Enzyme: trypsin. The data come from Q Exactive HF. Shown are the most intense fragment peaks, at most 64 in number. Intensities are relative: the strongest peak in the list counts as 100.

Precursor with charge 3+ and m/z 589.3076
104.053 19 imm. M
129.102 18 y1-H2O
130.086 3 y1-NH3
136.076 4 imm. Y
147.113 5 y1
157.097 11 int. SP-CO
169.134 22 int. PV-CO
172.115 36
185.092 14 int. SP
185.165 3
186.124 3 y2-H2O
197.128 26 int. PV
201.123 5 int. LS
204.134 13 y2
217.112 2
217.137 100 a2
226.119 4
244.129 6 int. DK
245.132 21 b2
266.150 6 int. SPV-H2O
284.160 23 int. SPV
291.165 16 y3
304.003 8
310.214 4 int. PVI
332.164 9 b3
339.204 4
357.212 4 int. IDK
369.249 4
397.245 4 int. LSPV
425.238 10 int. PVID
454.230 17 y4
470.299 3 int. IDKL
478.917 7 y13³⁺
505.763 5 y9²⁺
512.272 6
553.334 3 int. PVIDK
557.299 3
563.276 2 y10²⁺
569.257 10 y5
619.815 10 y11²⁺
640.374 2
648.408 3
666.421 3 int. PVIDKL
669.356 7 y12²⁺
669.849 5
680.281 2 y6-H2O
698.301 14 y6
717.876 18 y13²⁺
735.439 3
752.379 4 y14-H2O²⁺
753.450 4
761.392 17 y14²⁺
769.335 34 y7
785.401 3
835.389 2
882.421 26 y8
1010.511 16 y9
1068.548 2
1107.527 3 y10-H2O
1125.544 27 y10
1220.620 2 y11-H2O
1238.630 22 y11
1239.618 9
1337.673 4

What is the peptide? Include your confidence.
* MLSPVIDKLAEDYSGK (very high)